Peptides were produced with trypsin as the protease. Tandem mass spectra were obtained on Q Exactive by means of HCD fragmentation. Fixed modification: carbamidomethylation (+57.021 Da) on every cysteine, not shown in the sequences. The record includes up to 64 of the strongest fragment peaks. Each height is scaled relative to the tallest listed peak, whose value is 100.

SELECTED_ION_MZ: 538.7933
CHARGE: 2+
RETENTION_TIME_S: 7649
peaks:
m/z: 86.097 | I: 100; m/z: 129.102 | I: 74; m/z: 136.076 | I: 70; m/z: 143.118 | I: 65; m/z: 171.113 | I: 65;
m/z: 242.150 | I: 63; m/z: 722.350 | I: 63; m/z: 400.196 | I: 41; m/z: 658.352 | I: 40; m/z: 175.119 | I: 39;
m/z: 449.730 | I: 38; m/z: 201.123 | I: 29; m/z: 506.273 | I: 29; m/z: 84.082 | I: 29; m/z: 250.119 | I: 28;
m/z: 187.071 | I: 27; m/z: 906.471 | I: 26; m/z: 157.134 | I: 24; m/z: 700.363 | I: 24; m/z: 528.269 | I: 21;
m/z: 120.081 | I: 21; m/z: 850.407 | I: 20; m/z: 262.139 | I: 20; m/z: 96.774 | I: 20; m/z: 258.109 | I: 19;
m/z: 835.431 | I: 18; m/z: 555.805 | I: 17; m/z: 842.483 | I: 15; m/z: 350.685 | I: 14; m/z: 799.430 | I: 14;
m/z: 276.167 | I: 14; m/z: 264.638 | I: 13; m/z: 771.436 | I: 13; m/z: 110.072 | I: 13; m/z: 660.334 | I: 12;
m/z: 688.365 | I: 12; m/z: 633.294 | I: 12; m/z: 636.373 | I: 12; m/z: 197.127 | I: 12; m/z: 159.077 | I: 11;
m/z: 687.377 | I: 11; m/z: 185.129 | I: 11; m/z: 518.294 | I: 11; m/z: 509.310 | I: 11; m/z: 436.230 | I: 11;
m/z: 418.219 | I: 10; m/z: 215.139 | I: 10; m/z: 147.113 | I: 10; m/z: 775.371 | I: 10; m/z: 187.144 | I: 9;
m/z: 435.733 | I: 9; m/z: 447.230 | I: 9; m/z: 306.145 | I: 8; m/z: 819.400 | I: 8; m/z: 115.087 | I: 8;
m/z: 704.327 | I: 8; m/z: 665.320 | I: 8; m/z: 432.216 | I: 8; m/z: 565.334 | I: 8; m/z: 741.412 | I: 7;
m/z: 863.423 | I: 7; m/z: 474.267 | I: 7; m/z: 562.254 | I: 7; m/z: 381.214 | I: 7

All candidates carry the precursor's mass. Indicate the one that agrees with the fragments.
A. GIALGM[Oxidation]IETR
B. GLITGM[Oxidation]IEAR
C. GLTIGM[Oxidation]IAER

A
Matched fragment ions of the b and y series: 9 for A, 3 for B and 3 for C.

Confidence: 99%
Interpreted peaks:
86.097 imm. L/I
143.118 a(2)
171.113 b(2)
175.119 y(1)
242.150 b(3)
276.167 y(2)
418.219 y(7)(2+)
518.294 y(4)
658.352 y(6)-64
722.350 y(6)
771.436 y(7)-64
835.431 y(7)
906.471 y(8)
Apparently also in the isolation window: KTPLTEAVAAADSQGR/3 at m/z 538.95, with y(4) 447.230, y(5) 562.254, y(6) 633.294, y(7) 704.327, b(7) 741.412, y(8) 775.371